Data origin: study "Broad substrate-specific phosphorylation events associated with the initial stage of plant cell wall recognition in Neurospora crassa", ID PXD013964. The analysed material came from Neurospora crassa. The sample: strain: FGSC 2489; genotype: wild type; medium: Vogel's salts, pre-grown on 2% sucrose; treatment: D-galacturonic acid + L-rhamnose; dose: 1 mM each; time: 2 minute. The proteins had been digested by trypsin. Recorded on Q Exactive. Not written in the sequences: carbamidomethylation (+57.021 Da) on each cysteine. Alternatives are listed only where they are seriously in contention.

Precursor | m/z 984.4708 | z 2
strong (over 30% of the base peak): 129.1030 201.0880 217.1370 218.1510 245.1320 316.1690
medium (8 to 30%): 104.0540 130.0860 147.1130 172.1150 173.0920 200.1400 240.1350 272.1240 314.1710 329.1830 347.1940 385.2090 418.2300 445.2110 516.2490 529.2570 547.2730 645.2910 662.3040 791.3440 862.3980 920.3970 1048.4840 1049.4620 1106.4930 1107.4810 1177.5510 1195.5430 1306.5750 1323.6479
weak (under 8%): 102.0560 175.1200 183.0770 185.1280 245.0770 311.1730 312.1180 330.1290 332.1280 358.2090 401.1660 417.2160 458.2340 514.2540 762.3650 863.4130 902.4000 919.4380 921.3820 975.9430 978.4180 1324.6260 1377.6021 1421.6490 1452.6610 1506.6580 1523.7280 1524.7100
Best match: MLAEAEKFKEEDEAEAK
How sure: very strong, 99%
Calculated monoisotopic mass: 1966.9194 Da
Precursor error: +3.9 ppm
Share of listed intensity explained: 85%
Cleavages seen: 15 of 16
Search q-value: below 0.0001
Protein match: Heat shock 70 kDa protein (hsps-1, Q01233)
Residues whose order the peaks leave open: M1-L2
Peaks accounted for:
147.1130 → y1
218.1510 → y2
347.1940 → y3
418.2300 → y4
547.2730 → y5
662.3040 → y6
791.3440 → y7
920.3970 → y8
1048.4840 → y9
1195.5430 → y10
1323.6479 → y11
1452.6610 → y12
1523.7280 → y13
762.3650 → y13^2+
862.3980 → y15^2+
245.1320 → b2
316.1690 → b3
445.2110 → b4
516.2490 → b5
645.2910 → b6
1421.6490 → b12
129.1030 → y1-18
130.0860 → y1-17
200.1400 → y2-18
329.1830 → y3-18
529.2570 → y5-18
1177.5510 → y10-18
902.4000 → b16-18^2+
217.1370 → a2
417.2160 → a4
975.9430 → p-17^2+
173.0920 → internal-AE-28
183.0770 → internal-AE-18
185.1280 → internal-LA
201.0880 → internal-AE
245.0770 → internal-ED
272.1240 → internal-AEA
312.1180 → internal-EAE-18
314.1710 → internal-LAE
330.1290 → internal-EAE
385.2090 → internal-LAEA
401.1660 → internal-AEAE
102.0560 → immonium E
104.0540 → immonium M